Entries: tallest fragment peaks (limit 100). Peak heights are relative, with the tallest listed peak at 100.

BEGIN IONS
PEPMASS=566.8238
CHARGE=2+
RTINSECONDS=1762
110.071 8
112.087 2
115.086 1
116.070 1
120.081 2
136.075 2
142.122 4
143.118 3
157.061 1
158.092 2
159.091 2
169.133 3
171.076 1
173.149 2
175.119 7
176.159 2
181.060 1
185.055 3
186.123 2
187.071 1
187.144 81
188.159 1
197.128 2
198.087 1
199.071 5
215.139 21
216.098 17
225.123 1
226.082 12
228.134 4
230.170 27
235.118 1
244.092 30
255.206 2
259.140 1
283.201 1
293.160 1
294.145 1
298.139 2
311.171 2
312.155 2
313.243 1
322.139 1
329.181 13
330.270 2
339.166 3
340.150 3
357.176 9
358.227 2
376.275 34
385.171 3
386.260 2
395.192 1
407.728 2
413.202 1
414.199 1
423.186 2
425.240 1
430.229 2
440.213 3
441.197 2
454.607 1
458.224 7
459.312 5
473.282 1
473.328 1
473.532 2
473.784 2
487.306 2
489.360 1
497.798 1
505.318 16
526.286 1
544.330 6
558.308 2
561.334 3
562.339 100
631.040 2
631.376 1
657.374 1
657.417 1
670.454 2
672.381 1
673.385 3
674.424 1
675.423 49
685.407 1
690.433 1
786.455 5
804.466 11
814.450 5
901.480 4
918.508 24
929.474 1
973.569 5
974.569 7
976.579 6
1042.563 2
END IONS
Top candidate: TINELGEK[TMT6plex] 0.99
PTMs: a TMT 6/10/11-plex tag on K8; Calculated monoisotopic mass: 1131.6338 Da; Matched intensity: 77%; Cleavages seen: 6 of 7; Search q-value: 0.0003; From protein: Dihydrolipoyllysine-residue succinyltransferase component of 2-oxoglutarate dehydrogenase complex, mitochondrial (Dlst, Q9D2G2); Protein positions: 347-354; Protein's organism: Mus musculus; Observed mass: 1131.633 Da; Stretches of unproven order: T1-I2
Fragment assignments: 376.275 y1 +K[TMT6plex] | 505.318 y2 +E | 562.339 y3 +G | 675.423 y4 +L | 804.466 y5 +E | 918.508 y6 +N | 215.139 b2 +TI | 329.181 b3 +N | 458.224 b4 +E | 487.306 y2-H2O | 544.330 y3-H2O | 657.417 y4-H2O | 786.455 y5-H2O | 901.480 y6-NH3 | 197.128 b2-H2O | 311.171 b3-H2O | 312.155 b3-NH3 | 440.213 b4-H2O | 441.197 b4-NH3 | 187.144 a2 | 430.229 a4 | 558.308 prec-NH3^2 | 187.071 int GE | 216.098 int NE-CO | 226.082 int NE-H2O | 228.134 int IN | 244.092 int NE | 339.166 int INE-H2O | 357.176 int INE | 414.199 int NELG | 230.170 cleaved tag

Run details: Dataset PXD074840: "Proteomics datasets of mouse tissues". The material is from Mus musculus. Sample conditions: strain: C57BL/6N; sex: male and female mixed in TMT set. Cleaved with trypsin. Tandem mass spectra were obtained on Orbitrap Exploris 240 by means of HCD fragmentation.